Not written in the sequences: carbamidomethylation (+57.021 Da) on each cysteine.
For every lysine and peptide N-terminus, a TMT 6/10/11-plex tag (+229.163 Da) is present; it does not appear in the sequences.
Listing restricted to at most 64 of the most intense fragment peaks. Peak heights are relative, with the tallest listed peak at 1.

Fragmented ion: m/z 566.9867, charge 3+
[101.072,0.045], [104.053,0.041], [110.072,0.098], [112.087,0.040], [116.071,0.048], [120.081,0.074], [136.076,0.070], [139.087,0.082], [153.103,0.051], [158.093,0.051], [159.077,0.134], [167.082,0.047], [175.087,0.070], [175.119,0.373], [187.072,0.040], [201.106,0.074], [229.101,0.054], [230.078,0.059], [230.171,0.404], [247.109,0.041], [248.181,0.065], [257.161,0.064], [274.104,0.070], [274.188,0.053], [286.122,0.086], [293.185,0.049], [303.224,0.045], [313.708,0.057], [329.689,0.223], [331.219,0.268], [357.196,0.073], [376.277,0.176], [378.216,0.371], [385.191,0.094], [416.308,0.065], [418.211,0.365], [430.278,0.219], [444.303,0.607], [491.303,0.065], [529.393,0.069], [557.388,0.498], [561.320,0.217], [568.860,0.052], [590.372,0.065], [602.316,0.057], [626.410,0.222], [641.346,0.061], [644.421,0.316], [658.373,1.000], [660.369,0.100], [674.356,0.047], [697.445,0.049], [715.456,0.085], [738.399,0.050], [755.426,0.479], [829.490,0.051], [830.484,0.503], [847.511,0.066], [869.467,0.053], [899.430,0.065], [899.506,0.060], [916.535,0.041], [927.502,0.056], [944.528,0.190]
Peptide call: TLISADNPPMGVVR (99%)
Elemental formula: C71[13C]4H128N19[15N]O22S
Mass error: +2.7 ppm
Cleavages seen: 12 of 13
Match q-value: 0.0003
Organism: Oreochromis niloticus
Observed mass: 1697.938 Da
Order taken from the database: G11-V12
Ion assignments:
mz,ion
658.373,y6
444.303,b2
830.484,b6
557.388,b3
755.426,y7
230.171,whole tag
175.119,y1
378.216,y7++
644.421,b4
331.219,b1
329.689,y6++
626.410,b4-H2O
430.278,y4
561.320,y5
944.528,b7
159.077,SA internal
385.191,PMGV internal
286.122,PMG internal
715.456,b5
201.106,PM-CO internal
274.104,SAD internal
529.393,a3
416.308,a2
257.161,y2-NH3
641.346,y6-NH3
230.078,DN internal
927.502,b7-NH3
229.101,PM internal
274.188,y2
869.467,y8
158.093,y1-NH3
738.399,y7-NH3
697.445,b5-H2O
303.224,a1
104.053,immonium M
916.535,a7
187.072,AD internal
112.087,immonium R-NH3

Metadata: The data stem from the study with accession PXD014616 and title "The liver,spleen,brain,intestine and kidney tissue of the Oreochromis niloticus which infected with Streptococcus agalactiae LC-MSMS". Sample source (organism): Oreochromis niloticus niloticus. Experimental condition: fraction: 5. Protease for the digest: trypsin. Fragmentation by HCD; spectra measured on Q Exactive.